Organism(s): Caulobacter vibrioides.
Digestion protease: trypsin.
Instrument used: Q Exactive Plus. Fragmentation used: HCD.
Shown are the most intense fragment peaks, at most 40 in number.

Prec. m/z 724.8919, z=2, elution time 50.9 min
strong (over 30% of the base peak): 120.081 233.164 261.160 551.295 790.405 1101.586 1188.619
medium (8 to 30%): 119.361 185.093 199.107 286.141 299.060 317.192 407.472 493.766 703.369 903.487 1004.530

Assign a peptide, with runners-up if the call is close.
LFSPTISSALDAAR
Conf.: 99%

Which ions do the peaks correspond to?
120.081 = immonium F, 185.093 = int SP, 199.107 = int PT, 233.164 = a_2, 261.160 = b_2, 286.141 = int SPT, 317.192 = y_3, 493.766 = y_10-18^2, 551.295 = y_11^2, 703.369 = y_7, 790.405 = y_8, 903.487 = y_9, 1004.530 = y_10, 1101.586 = y_11, 1188.619 = y_12

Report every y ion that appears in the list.
y3, y7, y8, y9, y10, y11 and y12.

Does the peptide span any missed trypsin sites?
Missed cleavages: none.

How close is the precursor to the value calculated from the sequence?
Calc. m/z 724.8908, error +1.5 ppm.